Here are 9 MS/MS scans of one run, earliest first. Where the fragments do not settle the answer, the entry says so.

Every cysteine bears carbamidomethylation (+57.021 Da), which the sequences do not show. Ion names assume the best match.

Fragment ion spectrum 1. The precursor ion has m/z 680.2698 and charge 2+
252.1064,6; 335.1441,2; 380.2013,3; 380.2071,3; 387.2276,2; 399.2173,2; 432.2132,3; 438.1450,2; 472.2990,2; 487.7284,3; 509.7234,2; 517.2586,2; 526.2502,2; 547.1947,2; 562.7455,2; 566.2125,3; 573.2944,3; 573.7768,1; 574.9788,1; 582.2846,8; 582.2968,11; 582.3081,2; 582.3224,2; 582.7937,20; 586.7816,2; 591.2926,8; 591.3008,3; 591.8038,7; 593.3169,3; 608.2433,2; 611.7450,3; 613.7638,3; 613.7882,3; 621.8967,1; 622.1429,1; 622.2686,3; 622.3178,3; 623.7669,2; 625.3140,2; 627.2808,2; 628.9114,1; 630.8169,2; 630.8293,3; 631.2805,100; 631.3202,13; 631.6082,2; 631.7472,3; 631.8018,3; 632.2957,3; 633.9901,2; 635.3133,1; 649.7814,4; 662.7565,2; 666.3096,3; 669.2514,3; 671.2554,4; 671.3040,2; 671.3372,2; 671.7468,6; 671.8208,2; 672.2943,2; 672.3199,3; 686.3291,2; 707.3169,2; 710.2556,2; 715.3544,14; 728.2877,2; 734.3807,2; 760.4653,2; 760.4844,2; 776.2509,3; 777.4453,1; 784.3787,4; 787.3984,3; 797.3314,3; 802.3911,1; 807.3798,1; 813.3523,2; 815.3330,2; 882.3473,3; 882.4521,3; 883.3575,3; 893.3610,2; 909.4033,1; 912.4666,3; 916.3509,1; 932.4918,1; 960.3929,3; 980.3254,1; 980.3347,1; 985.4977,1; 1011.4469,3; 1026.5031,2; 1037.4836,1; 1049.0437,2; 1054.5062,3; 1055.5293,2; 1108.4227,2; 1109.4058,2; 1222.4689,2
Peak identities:
335.14,y2 +CR
980.33,y7
1108.42,y8 +K
1222.47,y9 +N
611.75,y9++
252.11,b2 +HN
380.20,b3 +K
547.19,b4 +S(ph)
517.26,y4-H3PO4
715.35,y6-H3PO4
882.35,y7-H3PO4
562.75,y9-H3PO4++
728.29,b6-NH3
631.28,parent-H3PO4++
671.26,parent-H2O++
671.75,parent-NH3++
883.36,y7-H3PO4 isotope
ID: HNKS(ph)PTLS(ph)CR 0.75 or HNKS(ph)PT(ph)LSCR 0.25
Source protein: Rho GTPase-activating protein 21 (ARHGAP21, Q5T5U3)
Protein's organism: Homo sapiens

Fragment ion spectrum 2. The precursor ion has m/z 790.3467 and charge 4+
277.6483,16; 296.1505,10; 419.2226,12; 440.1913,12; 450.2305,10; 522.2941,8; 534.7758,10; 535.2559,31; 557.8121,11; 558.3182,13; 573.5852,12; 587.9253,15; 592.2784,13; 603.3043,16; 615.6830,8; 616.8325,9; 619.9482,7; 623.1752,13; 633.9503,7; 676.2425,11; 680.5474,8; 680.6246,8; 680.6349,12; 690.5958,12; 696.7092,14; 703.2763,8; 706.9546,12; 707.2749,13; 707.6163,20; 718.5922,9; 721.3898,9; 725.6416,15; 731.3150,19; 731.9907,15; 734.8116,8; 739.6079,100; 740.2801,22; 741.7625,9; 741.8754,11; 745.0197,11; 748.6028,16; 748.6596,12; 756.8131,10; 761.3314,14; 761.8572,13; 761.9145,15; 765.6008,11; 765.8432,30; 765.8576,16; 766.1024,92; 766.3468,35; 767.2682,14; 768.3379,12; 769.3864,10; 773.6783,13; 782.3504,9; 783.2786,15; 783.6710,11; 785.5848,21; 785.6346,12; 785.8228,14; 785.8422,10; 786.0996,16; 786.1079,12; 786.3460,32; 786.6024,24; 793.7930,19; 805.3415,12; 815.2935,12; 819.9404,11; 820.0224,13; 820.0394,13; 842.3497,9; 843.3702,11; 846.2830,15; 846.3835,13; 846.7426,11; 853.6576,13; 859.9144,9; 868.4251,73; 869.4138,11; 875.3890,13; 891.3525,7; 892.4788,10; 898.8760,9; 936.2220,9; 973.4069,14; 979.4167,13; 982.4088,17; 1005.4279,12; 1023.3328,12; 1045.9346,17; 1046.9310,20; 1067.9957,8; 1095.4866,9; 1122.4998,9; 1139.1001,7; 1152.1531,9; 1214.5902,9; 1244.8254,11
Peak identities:
419.22,y4
603.30,y6 +PS
592.28,y11++
982.41,y27+++
846.38,b8
786.35,b14++
1045.93,b19++
1214.59,y12-H3PO4
1122.50,b10-NH3
979.42,b18-H2O++
765.84,parent-H3PO4++++
785.84,parent-H2O++++
786.10,parent-NH3++++
ID: RGSQNSSEHRPPAS(ph)STSEDVKAS(ph)PSSANK 0.15 or RGSQNSSEHRPPASSTS(ph)EDVKAS(ph)PSSANK 0.15 or RGSQNSSEHRPPASS(ph)TSEDVKAS(ph)PSSANK 0.15 or RGSQNS(ph)SEHRPPASSTSEDVKAS(ph)PSSANK 0.10 or anything else 0.45

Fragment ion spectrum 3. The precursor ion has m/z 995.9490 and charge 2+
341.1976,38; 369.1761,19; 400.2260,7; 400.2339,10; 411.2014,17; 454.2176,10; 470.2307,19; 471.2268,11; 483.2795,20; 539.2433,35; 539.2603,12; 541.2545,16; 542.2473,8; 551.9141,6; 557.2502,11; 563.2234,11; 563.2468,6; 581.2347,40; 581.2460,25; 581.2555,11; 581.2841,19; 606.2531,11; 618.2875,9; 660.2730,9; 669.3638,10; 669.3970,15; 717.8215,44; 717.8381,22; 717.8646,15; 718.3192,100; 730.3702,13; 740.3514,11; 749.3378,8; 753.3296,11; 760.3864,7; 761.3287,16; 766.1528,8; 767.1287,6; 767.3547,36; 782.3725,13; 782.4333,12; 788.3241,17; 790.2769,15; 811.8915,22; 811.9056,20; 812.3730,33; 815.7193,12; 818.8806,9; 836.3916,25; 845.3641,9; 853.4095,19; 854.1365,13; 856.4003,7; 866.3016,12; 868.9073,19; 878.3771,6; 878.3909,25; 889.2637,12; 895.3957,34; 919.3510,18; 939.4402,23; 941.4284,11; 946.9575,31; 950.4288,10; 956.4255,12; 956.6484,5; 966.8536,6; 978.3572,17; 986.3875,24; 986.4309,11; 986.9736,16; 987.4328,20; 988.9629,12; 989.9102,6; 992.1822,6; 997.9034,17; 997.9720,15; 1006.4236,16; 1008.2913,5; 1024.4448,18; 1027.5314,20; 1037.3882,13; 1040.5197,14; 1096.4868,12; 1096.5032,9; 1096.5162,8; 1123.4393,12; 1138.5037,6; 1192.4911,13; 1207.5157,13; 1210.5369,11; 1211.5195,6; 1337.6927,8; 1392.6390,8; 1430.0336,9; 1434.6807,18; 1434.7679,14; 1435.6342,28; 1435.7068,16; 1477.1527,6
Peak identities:
400.23,y3 +PQR
581.25,y4 +T(ph)
767.35,y6 +SV
895.40,y7 +Q
1024.44,y8 +E
1138.50,y9 +N
717.82,y12++ +PQA
761.33,y13++ +S
369.18,b4
470.23,b5 +T
557.25,b6 +S
782.37,b8 +PQ
853.41,b9 +A
1096.49,b11 +NE
563.22,y4-H2O
669.36,y6-H3PO4
749.34,y6-H2O
878.38,y7-NH3
1006.42,y8-H2O
1040.52,y9-H3PO4
1192.49,y10-NH3
539.24,b6-H2O
836.39,b9-NH3
950.43,b10-NH3
1207.52,b12-NH3
1392.64,b14-H2O
946.96,parent-H3PO4++
987.43,parent-NH3++
411.20,internal PQAN
ID: (pyro)-QGSITSPQANEQSVT(ph)PQR 0.98
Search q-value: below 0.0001
Source protein: Serine/arginine repetitive matrix protein 2 (SRRM2, Q9UQ35)
Protein's organism: Homo sapiens

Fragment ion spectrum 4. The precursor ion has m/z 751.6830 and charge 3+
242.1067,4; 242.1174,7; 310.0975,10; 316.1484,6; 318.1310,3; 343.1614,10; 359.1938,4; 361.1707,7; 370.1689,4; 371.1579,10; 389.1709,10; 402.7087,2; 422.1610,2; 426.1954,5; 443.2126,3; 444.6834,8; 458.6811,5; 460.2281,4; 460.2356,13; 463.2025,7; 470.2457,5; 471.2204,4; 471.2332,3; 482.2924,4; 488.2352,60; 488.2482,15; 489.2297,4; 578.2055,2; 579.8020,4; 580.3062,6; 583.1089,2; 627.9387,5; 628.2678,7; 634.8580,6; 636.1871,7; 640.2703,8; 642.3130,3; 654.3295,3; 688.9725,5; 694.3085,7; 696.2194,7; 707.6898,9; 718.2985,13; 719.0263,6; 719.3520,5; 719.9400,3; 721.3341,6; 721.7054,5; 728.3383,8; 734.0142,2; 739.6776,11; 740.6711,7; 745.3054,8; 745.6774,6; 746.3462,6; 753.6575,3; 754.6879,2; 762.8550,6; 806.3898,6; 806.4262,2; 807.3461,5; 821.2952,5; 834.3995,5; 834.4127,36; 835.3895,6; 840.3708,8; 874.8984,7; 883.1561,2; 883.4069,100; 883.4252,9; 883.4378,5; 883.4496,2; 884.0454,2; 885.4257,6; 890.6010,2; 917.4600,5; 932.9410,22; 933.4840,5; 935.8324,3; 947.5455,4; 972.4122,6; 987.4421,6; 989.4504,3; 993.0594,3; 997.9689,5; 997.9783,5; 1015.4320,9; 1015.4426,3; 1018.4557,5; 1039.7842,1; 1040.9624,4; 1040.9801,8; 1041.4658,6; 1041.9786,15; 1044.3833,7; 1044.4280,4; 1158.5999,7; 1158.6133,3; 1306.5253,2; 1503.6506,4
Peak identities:
482.29,y4
654.33,y6 +GD
1158.60,y11
579.80,y11++
762.86,y14++ +QAS(ph)
883.41,y17++ +PGS
932.94,y18++ +V
1040.98,y20++ +SE
389.17,b4
488.24,b5 +V
642.31,b7 +PG
1306.53,b13
834.41,y17-H3PO4++
874.90,y17-NH3++
242.12,b3-H2O
371.16,b4-H2O
840.37,b9-NH3
361.17,a4
719.03,parent-H3PO4+++
745.68,parent-H2O+++
316.15,internal SEV
318.13,internal TSE
343.16,internal GDGL
580.31,y11++ isotope
ID: ATSEVPGSQAS(ph)PNPVPGDGLHR 0.90
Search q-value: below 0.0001
Source protein: Target of EGR1 protein 1 (TOE1, Q96GM8)
Protein's organism: Homo sapiens

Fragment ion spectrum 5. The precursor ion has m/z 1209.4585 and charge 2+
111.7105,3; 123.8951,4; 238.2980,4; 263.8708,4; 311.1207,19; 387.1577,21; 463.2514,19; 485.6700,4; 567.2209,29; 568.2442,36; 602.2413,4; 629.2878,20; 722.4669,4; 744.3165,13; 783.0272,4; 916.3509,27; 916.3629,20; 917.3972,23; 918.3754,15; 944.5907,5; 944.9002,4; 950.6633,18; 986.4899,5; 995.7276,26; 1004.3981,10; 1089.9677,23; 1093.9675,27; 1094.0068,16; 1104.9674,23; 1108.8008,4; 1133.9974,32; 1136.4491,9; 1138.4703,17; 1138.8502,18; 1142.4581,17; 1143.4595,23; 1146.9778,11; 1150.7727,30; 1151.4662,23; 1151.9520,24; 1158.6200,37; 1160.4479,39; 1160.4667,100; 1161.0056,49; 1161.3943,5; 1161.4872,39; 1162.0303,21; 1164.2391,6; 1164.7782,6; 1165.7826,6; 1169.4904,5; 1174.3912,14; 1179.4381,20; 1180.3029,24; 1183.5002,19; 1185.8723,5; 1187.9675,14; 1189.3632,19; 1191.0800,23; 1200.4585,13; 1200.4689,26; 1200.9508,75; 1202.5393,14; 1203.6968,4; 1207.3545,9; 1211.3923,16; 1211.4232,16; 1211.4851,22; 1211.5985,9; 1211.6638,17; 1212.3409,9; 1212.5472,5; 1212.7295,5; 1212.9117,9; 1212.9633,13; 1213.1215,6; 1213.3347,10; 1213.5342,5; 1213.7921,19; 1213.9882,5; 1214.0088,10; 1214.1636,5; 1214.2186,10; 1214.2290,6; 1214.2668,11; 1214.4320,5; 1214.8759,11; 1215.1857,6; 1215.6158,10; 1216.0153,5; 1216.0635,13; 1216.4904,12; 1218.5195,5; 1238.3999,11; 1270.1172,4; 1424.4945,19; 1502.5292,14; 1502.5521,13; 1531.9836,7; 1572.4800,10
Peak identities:
463.25,y5
1004.40,y10
1502.55,y14
387.16,b3 +RDD
629.29,b5 +IE
744.32,b6 +D
916.36,b8 +GD
1160.47,parent-H3PO4++
1200.46,parent-H2O++
1200.95,parent-NH3++
ID: RDDIEDGDSMIS(ph)S(ph)ATSDTGSAK 0.40 or RDDIEDGDSMIS(ph)SATS(ph)DTGSAK 0.20 or RDDIEDGDSMIS(ph)SAT(ph)SDTGSAK 0.15 or RDDIEDGDS(ph)MISS(ph)ATSDTGSAK 0.05 or anything else 0.20

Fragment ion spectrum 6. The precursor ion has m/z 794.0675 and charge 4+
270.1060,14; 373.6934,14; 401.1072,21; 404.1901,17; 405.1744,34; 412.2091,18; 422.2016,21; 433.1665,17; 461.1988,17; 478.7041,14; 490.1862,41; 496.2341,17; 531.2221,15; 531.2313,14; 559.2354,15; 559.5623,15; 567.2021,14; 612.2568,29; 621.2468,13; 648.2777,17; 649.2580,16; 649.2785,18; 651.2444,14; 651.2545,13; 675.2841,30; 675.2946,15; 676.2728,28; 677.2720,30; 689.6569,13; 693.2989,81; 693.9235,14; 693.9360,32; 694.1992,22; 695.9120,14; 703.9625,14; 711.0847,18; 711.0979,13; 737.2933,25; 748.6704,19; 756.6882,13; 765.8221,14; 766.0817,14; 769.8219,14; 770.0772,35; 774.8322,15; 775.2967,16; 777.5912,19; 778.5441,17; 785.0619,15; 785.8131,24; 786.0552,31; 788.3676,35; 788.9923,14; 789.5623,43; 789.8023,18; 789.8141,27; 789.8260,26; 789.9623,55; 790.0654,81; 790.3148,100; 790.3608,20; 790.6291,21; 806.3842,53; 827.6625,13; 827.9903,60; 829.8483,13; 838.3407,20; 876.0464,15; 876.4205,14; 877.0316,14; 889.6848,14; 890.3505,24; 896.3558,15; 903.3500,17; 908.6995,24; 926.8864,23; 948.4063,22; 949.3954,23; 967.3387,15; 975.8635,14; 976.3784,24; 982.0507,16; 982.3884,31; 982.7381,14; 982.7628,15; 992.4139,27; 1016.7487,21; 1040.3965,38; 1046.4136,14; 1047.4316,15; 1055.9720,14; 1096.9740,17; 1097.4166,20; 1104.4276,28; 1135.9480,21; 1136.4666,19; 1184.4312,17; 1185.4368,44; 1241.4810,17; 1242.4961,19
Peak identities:
373.69,y6++
838.34,y14++
559.24,y14+++
975.86,y16++ +CD
1040.40,y17++ +E
693.94,y17+++
1104.43,y18++ +Q
1184.43,y19++ +C
789.96,y19+++
827.66,y20+++ +I
889.68,y21+++ +W
908.70,y22+++ +G
982.05,y24+++ +GY
693.30,b6
806.38,b7 +I
926.89,y16-H3PO4++
270.11,b3-NH3
433.17,b4-NH3
490.19,b5-NH3
675.28,b6-H2O
676.27,b6-NH3
788.37,b7-H2O
948.41,b8-H2O
949.40,b8-NH3
789.56,parent-H2O++++
789.81,parent-NH3++++
531.22,internal ICQE
790.07,parent-NH3++++ isotope
790.31,parent-NH3++++ 2nd isotope
982.39,y24+++ isotope
ID: QTGYGWICQECDS(ph)SSSKEDENEAERK 0.30 or QTGYGWICQECDSS(ph)SSKEDENEAERK 0.25 or QTGYGWICQECDSSS(ph)SKEDENEAERK 0.20 or QTGYGWICQECDSSSS(ph)KEDENEAERK 0.15
Source protein: PHD finger protein 14 (PHF14, O94880)
Protein's organism: Homo sapiens

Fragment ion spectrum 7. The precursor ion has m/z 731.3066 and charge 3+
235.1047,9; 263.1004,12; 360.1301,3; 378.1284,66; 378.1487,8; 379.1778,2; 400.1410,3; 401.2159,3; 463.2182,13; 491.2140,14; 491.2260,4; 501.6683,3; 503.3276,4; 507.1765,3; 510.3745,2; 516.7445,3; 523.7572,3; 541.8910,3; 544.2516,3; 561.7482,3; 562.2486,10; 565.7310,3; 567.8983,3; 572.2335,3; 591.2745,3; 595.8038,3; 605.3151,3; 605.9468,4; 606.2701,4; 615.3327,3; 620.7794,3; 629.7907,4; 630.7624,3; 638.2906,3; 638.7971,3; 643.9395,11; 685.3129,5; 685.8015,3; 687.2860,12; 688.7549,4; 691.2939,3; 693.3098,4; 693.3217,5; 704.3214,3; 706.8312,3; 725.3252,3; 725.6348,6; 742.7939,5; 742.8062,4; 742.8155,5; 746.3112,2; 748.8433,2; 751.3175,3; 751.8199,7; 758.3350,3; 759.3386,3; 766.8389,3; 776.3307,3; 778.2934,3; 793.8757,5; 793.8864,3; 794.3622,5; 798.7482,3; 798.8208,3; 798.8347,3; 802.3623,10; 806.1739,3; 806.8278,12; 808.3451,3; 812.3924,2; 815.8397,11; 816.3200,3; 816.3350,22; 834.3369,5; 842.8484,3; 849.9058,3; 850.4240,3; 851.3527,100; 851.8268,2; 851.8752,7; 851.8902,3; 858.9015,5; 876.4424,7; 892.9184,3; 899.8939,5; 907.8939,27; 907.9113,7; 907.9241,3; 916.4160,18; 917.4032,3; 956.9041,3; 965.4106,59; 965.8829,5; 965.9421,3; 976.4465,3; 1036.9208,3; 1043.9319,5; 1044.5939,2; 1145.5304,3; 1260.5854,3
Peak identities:
503.33,y4
876.44,y7 +DEE
565.73,y9++ +SS(ph)
687.29,y11++ +NE
751.32,y12++ +Q
815.84,y13++ +E
851.35,y14++ +A
907.89,y15++ +I
965.41,y16++ +D
643.94,y16+++
263.10,b2 +DF
378.13,b3 +D
491.21,b4 +I
562.25,b5 +A
691.29,b6 +E
516.74,y9-H3PO4++
638.29,y11-H3PO4++
742.79,y12-NH3++
766.84,y13-H3PO4++
806.83,y13-H2O++
802.36,y14-H3PO4++
842.85,y14-NH3++
858.90,y15-H3PO4++
916.42,y16-H3PO4++
956.90,y16-NH3++
235.10,a2
463.22,a4
725.63,parent-NH3+++
638.80,y11-H3PO4++ isotope
ID: DFDIAEQNESS(ph)DEESLRK 0.50 or DFDIAEQNES(ph)SDEESLRK 0.50
Source protein: DnaJ homolog subfamily C member 1 (DNAJC1, Q96KC8)
Protein's organism: Homo sapiens

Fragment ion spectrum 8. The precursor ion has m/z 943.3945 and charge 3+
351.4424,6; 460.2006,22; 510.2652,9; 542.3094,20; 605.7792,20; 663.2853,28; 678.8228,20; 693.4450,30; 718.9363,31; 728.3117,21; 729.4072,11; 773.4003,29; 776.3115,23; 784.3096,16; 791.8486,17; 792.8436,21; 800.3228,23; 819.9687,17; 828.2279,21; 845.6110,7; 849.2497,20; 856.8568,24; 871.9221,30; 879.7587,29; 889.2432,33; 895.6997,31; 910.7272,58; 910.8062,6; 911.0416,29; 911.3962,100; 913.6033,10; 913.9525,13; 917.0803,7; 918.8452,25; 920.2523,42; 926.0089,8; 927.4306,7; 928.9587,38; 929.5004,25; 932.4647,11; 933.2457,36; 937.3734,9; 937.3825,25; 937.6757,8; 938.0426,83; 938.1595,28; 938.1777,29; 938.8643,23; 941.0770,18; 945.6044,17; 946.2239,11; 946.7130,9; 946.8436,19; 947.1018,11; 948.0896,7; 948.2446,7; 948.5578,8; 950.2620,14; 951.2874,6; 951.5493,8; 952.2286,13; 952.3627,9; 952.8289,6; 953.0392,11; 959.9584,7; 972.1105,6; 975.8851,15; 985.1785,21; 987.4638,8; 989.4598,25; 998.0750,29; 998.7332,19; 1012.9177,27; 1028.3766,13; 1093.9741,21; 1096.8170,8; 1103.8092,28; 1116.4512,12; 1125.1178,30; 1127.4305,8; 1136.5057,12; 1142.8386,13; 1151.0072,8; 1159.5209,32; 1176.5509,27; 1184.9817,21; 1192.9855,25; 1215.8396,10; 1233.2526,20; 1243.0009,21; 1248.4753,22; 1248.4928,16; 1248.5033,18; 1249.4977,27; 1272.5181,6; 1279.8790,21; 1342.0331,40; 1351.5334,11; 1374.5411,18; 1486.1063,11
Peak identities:
1116.45,y9
1374.54,y11 +EE
1028.38,y16++
1184.98,y19++ +SLL
460.20,b4
773.40,b7 +SLL
929.50,b8 +R
605.78,b10++ +NS(ph)
663.29,b11++ +D
856.86,b14++ +EEE
975.89,b16++ +S(ph)A
1127.43,b19++ +SES
1248.49,b21++ +EL
1342.03,y22-NH3++
678.82,b12-H3PO4++
910.73,parent-H3PO4+++
937.38,parent-H2O+++
ID: KSEDSLLRNS(ph)DEEES(ph)ASESELWK 0.50 or KSEDSLLRNS(ph)DEEESAS(ph)ESELWK 0.30 or KSEDSLLRNS(ph)DEEESASES(ph)ELWK 0.05
Source protein: Protein FRA10AC1 (FRA10AC1, Q70Z53)
Protein's organism: Homo sapiens

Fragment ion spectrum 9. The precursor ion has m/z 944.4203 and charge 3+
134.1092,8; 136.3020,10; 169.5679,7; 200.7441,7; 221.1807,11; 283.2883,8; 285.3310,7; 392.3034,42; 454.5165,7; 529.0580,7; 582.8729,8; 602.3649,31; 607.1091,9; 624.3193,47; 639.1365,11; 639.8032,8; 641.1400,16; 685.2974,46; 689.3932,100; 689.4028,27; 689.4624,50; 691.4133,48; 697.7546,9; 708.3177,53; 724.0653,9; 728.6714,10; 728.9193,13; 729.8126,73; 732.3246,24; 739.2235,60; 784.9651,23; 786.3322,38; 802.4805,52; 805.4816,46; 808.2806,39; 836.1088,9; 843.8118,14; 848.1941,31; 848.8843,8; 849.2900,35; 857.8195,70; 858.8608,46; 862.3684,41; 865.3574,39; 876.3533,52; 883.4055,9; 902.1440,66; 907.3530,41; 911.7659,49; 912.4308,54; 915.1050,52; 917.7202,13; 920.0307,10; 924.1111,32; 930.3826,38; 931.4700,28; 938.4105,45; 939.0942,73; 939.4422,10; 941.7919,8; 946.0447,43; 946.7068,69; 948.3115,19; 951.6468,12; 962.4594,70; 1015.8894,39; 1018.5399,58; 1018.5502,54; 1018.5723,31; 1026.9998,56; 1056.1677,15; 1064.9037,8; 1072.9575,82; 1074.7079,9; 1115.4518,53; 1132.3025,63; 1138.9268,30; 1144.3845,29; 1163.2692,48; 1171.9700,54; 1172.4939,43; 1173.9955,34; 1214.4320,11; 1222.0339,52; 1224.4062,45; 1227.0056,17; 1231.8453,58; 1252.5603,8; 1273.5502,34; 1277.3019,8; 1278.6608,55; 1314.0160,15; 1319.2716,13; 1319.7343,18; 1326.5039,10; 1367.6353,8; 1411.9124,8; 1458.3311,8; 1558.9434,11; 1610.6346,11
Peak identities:
602.36,y5
689.39,y6 +S
802.48,y7 +I
1018.55,y9 +SE
857.82,b15++
907.35,b16++ +V
1115.45,b20++
911.77,parent-H3PO4+++
938.41,parent-H2O+++
ID: S(ph)LDNKGDTDGEDQVCVSEISIVTNR 0.85 or anything else 0.15
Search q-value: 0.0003
Source protein: Aftiphilin (AFTPH, Q6ULP2)
Protein's organism: Homo sapiens

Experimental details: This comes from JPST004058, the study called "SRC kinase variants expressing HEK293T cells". Organism of origin: Homo sapiens. Experimental condition: strain: HEK293T; material: cell lysate; extract: TiO2 phosphopeptide enrichment; genotype: GFP only (control). Proteins were subjected to digestion with trypsin.